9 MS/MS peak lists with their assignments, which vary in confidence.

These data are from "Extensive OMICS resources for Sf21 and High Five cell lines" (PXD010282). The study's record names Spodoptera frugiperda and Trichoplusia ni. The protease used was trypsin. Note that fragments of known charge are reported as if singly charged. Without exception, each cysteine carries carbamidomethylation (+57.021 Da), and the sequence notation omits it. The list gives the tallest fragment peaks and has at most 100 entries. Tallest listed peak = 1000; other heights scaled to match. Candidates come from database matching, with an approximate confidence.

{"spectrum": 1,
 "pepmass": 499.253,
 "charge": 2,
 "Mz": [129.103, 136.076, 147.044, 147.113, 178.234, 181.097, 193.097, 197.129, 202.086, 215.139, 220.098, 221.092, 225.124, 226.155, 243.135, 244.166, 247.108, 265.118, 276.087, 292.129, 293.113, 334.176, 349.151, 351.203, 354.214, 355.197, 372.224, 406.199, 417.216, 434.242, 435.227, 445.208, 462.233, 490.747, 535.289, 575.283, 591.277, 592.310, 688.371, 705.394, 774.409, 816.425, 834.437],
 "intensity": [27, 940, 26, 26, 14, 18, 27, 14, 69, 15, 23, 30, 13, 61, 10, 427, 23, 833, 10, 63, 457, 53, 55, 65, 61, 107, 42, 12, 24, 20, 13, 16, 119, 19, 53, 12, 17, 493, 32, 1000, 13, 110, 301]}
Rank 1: YELGYQPK 99%
Mods: none
Elemental formula: C47H68N10O14
Calculated monoisotopic mass: 996.4916 Da
Explained intensity: 94%
Bonds covered: 7 of 7
Fragment ions:
| m/z | ion |
|---|---|
| 129.103 | y1-18 |
| 136.076 | imm Y |
| 147.113 | y1 |
| 193.097 | internal GY-28 |
| 215.139 | internal EL-28 |
| 221.092 | internal GY |
| 225.124 | internal EL-18 |
| 226.155 | y2-18 |
| 243.135 | internal EL |
| 244.166 | y2 |
| 265.118 | a2 |
| 292.129 | internal YQ |
| 293.113 | b2 |
| 334.176 | internal LGY |
| 349.151 | internal GYQ |
| 354.214 | y3-18 |
| 355.197 | y3-17 |
| 372.224 | y3 |
| 406.199 | b3 |
| 445.208 | b4-18 |
| 462.233 | internal LGYQ |
| 535.289 | y4 |
| 575.283 | y5-17 |
| 592.310 | y5 |
| 688.371 | y6-17 |
| 705.394 | y6 |
| 816.425 | y7-18 |
| 834.437 | y7 |

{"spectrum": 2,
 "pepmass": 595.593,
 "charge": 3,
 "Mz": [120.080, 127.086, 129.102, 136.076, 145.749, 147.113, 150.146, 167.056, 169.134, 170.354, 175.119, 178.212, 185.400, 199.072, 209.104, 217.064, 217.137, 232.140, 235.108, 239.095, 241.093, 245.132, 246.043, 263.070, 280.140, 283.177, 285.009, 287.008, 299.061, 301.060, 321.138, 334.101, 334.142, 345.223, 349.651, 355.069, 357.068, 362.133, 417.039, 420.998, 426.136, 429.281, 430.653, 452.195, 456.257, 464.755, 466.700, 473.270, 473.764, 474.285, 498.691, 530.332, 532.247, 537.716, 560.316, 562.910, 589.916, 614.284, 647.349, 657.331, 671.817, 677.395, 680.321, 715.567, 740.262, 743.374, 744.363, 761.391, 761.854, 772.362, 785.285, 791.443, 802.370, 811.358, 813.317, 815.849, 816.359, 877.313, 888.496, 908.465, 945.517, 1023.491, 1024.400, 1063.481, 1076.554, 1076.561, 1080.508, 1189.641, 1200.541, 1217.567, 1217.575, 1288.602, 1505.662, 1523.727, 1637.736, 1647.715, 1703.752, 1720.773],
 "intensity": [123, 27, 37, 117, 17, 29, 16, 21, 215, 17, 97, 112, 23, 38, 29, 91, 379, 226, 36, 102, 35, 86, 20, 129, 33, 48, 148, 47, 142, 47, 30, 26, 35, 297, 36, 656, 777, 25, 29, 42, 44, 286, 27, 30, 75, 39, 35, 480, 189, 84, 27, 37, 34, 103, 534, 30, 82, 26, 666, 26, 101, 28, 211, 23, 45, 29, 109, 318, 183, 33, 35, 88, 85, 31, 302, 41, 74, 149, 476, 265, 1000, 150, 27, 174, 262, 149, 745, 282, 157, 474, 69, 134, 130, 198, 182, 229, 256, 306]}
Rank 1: M[+15.9949]DYAAHGDFNSSQLGR 99%
Mods: oxidation on M1
Elemental formula: C74H109N23O27S
Calculated monoisotopic mass: 1783.7584 Da
Explained intensity: 43%
Bonds covered: 14 of 15
Fragment ions:
| m/z | ion |
|---|---|
| 120.080 | imm F |
| 136.076 | imm Y |
| 175.119 | y1 |
| 199.072 | b2-64 |
| 209.104 | internal AH |
| 232.140 | y2 |
| 235.108 | internal YA |
| 263.070 | b2 |
| 280.140 | internal AAH |
| 345.223 | y3 |
| 362.133 | b3-64 |
| 426.136 | b3 |
| 456.257 | y4-17 |
| 532.247 | y10-17(2+) |
| 560.316 | y5 |
| 589.916 | precursor-17(3+) |
| 647.349 | y6 |
| 671.817 | y13-17(2+) |
| 680.321 | y13(2+) |
| 743.374 | y7-18 |
| 744.363 | y7-17 |
| 761.391 | y7 |
| 761.854 | y14(2+) |
| 813.317 | b8-64 |
| 877.313 | b8 |
| 908.465 | y8 |
| 1023.491 | y9 |
| 1063.481 | y10-17 |
| 1080.508 | y10 |
| 1200.541 | y11-17 |
| 1217.567 | y11 |
| 1288.602 | y12 |
| 1505.662 | y14-17 |
| 1637.736 | y15 |

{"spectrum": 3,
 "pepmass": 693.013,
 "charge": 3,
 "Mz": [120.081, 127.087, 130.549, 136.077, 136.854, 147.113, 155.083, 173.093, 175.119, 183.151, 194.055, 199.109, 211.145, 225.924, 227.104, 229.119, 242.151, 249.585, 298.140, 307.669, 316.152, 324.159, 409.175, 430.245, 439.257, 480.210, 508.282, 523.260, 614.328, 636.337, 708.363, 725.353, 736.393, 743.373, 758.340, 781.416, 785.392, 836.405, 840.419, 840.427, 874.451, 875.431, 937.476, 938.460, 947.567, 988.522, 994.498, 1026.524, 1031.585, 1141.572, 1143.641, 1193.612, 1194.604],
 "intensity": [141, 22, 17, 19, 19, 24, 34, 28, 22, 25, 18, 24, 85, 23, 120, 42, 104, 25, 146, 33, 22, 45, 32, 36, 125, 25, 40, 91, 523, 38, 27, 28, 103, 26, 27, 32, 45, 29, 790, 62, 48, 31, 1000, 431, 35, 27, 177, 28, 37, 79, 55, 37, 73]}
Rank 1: EAPEAPLIDFGPPEPSPASR 99%
Mods: none
Elemental formula: C93H141N23O31
Calculated monoisotopic mass: 2076.0164 Da
Explained intensity: 72%
Bonds covered: 10 of 19
Fragment ions:
| m/z | ion |
|---|---|
| 120.081 | imm F |
| 127.087 | internal GP-28 |
| 155.083 | internal GP |
| 173.093 | a2 |
| 175.119 | y1 |
| 183.151 | internal PL-28 |
| 199.109 | internal PE-28 |
| 211.145 | internal PL |
| 227.104 | internal PE |
| 229.119 | internal ID |
| 298.140 | b3 |
| 307.669 | y6(2+) |
| 324.159 | internal PPE |
| 409.175 | b4-18 |
| 430.245 | y4 |
| 439.257 | internal PLID |
| 480.210 | b5-18 |
| 508.282 | internal PEAPL |
| 614.328 | y6 |
| 708.363 | b7 |
| 725.353 | y7-18 |
| 743.373 | y7 |
| 781.416 | y15-18(2+) |
| 840.419 | y8 |
| 937.476 | y9 |
| 994.498 | y10 |
| 1141.572 | y11 |

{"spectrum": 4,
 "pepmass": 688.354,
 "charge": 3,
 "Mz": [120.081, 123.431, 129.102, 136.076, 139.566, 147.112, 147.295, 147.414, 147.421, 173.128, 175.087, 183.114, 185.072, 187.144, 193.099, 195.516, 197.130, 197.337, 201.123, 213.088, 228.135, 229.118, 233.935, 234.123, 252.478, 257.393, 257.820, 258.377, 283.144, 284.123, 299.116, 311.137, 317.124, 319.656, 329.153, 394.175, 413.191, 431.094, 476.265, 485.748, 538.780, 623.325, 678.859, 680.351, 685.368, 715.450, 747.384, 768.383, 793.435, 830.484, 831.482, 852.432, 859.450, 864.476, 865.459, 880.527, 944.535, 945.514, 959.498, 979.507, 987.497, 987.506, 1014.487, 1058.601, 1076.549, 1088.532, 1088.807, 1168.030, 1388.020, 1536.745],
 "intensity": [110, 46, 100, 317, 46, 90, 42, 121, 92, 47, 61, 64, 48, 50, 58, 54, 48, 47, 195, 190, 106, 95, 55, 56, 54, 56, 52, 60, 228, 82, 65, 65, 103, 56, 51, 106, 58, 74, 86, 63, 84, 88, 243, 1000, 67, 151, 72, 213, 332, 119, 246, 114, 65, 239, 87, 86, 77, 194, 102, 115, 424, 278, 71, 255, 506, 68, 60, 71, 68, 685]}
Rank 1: NFQRPSKEPDALGFGFPR 90%
Mods: none
Elemental formula: C94H139N27O26
Calculated monoisotopic mass: 2062.0385 Da
Explained intensity: 34%
Bonds covered: 7 of 17
Fragment ions:
| m/z | ion |
|---|---|
| 120.081 | imm F |
| 234.123 | a2 |
| 284.123 | internal PDA |
| 476.265 | y4 |
| 485.748 | b8-17(2+) |
| 538.780 | y10(2+) |
| 623.325 | y5 |
| 680.351 | y6 |
| 793.435 | y7 |
| 864.476 | y8 |
| 959.498 | a8 |
| 979.507 | y9 |
| 987.497 | b8 |
| 1076.549 | y10 |

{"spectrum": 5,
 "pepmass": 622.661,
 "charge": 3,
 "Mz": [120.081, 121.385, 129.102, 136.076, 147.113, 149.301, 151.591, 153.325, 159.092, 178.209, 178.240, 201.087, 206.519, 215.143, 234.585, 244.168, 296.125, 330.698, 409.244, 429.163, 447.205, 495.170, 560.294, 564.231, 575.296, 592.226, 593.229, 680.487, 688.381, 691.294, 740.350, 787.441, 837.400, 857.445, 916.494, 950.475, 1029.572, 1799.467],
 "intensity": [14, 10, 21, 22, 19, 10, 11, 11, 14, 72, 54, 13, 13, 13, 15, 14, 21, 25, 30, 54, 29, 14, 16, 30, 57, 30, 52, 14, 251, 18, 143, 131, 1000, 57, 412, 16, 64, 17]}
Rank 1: KPYWIVELPSEDYVK 99%
Mods: none
Elemental formula: C90H132N18O25
Calculated monoisotopic mass: 1864.9611 Da
Explained intensity: 83%
Bonds covered: 8 of 14
Fragment ions:
| m/z | ion |
|---|---|
| 129.102 | y1-18 |
| 136.076 | imm Y |
| 147.113 | y1 |
| 159.092 | imm W |
| 409.244 | y3 |
| 429.163 | internal PSED |
| 447.205 | internal PYW |
| 495.170 | internal SEDY |
| 575.296 | b4 |
| 592.226 | internal PSEDY |
| 688.381 | b5 |
| 691.294 | internal PSEDYV |
| 740.350 | y6 |
| 787.441 | b6 |
| 837.400 | y7 |
| 916.494 | b7 |
| 950.475 | y8 |
| 1029.572 | b8 |

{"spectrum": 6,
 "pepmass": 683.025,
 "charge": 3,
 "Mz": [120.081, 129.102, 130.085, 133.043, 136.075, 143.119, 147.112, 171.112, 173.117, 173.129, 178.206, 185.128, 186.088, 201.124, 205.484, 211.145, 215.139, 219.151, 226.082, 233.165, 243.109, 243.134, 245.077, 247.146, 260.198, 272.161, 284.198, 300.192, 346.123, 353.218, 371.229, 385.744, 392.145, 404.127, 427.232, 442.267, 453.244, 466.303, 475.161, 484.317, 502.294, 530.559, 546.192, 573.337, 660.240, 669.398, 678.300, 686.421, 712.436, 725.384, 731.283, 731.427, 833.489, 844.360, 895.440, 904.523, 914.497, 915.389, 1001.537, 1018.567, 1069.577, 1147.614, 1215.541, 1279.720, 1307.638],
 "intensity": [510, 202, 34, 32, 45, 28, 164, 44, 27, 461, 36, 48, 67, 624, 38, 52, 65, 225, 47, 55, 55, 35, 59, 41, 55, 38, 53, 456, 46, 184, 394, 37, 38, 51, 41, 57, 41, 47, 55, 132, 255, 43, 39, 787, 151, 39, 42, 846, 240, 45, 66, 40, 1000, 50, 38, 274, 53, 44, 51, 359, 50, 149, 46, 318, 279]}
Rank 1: SLVALAGQCENAFLANQLK 99%
Mods: only the fixed ones
Elemental formula: C89H147N25O28S
Calculated monoisotopic mass: 2046.0568 Da
Explained intensity: 78%
Bonds covered: 14 of 18
Fragment ions:
| m/z | ion |
|---|---|
| 120.081 | imm F |
| 129.102 | y1-18 |
| 130.085 | y1-17 |
| 133.043 | imm C(cam) |
| 143.119 | internal VA-28 |
| 147.112 | y1 |
| 171.112 | internal VA |
| 173.129 | a2 |
| 185.128 | internal AL |
| 186.088 | internal GQ |
| 201.124 | b2 |
| 243.109 | internal NQ |
| 260.198 | y2 |
| 284.198 | internal LVA |
| 300.192 | b3 |
| 353.218 | b4-18 |
| 371.229 | b4 |
| 404.127 | internal CEN |
| 427.232 | internal LANQ |
| 466.303 | b5-18 |
| 475.161 | internal GQCE |
| 484.317 | b5 |
| 502.294 | y4 |
| 573.337 | y5 |
| 669.398 | y6-17 |
| 686.421 | y6 |
| 833.489 | y7 |
| 904.523 | y8 |
| 1001.537 | y9-17 |
| 1018.567 | y9 |
| 1147.614 | y10 |
| 1307.638 | y11 |

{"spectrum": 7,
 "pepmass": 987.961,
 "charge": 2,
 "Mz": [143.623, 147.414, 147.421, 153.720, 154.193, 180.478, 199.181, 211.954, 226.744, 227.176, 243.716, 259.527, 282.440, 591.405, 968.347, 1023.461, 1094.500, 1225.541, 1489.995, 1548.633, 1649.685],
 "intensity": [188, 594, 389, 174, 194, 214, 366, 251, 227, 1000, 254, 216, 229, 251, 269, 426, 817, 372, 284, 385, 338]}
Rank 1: LLVTCYMATENSSQETK 90%
Mods: only the fixed ones
Elemental formula: C82H135N21O31S2
Calculated monoisotopic mass: 1973.9074 Da
Explained intensity: 50%
Bonds covered: 6 of 16
Fragment ions:
| m/z | ion |
|---|---|
| 199.181 | a2 |
| 227.176 | b2 |
| 1023.461 | y9 |
| 1094.500 | y10 |
| 1225.541 | y11 |
| 1548.633 | y13 |
| 1649.685 | y14 |

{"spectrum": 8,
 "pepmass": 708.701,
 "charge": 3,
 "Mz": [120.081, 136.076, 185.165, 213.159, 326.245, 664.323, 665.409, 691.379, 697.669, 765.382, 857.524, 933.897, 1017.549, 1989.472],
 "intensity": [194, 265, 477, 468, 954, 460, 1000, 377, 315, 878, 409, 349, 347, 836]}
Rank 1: LVLLGEQYDQSITEM[+15.9949]LQK 60%; alternatively another sequence or form 40%
Fragment ions:
| m/z | ion |
|---|---|
| 136.076 | imm Y |
| 185.165 | a2 |
| 213.159 | b2 |
| 326.245 | b3 |
| 664.323 | y5 |
| 765.382 | y6 |

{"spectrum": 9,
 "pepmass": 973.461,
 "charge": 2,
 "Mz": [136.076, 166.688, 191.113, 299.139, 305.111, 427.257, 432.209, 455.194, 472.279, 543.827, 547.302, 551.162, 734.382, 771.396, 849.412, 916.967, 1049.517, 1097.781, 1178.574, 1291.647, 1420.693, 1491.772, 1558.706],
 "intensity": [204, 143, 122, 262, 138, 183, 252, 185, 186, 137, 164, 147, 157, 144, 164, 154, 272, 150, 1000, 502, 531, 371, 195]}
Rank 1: YYQAEIESIDTNESKR 90%
Mods: none
Elemental formula: C83H128N22O32
Calculated monoisotopic mass: 1944.9065 Da
Explained intensity: 57%
Bonds covered: 7 of 15
Fragment ions:
| m/z | ion |
|---|---|
| 136.076 | imm Y |
| 299.139 | a2 |
| 455.194 | b3 |
| 734.382 | y6 |
| 849.412 | y7 |
| 1049.517 | y9 |
| 1178.574 | y10 |
| 1291.647 | y11 |
| 1420.693 | y12 |